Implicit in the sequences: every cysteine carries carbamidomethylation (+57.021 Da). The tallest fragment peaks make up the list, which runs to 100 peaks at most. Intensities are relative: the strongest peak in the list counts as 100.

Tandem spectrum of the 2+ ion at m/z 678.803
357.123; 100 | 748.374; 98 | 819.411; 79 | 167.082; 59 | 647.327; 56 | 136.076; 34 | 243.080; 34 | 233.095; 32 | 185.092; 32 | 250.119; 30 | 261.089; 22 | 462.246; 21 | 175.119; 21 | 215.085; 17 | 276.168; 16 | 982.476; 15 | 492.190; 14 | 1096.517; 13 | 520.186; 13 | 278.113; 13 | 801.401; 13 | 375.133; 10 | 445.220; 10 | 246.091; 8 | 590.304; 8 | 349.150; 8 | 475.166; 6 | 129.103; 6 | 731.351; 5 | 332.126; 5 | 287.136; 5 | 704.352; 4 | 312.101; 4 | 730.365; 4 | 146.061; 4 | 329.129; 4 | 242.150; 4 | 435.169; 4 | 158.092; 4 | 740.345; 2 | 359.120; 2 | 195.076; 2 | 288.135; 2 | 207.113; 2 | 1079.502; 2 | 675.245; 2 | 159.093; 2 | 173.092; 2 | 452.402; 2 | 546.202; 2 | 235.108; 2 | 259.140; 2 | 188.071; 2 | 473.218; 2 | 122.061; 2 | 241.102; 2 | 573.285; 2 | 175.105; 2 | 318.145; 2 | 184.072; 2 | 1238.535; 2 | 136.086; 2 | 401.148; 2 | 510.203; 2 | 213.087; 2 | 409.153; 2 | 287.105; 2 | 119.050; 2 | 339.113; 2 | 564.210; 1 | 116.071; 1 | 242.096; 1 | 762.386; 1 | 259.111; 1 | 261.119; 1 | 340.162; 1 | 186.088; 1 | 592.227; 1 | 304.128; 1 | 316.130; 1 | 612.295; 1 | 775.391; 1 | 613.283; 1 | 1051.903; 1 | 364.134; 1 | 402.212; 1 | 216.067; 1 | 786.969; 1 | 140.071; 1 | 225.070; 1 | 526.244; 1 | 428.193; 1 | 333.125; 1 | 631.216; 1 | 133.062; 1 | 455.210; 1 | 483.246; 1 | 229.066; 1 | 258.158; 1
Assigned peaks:
- y1, 175.119
- y2, 276.168
- y3, 462.246
- y4, 590.304
- y5, 647.327
- y6, 748.374
- y7, 819.411
- y8, 982.476
- y9, 1096.517
- b2, 261.089
- b3, 375.133
- y1-NH3, 158.092
- y2-H2O, 258.158
- y2-NH3, 259.140
- y3-NH3, 445.220
- y6-H2O, 730.365
- y6-NH3, 731.351
- y7-H2O, 801.401
- b2-H2O, 243.080
- b3-H2O, 357.123
- b4-H2O, 520.186
- a2, 233.095
- internal AT, 173.092
- internal GQ, 186.088
- internal YA-CO, 207.113
- internal YA, 235.108
- internal MN, 246.091
- internal NY-CO, 250.119
- internal NY, 278.113
- internal TGQ, 287.136
- internal WT, 288.135
- internal NYA, 349.150
- internal MNY, 409.153
- internal TGQW, 473.218
- imm Y, 136.076
- imm W, 159.093
Peptide call: EMNYATGQWTR (0.99)
PTMs: none
Explained intensity: 75%
Bond coverage: 9 of 10
Order taken from the database: E1-M2

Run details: Organism of origin: Homo sapiens. Ions fragmented via HCD.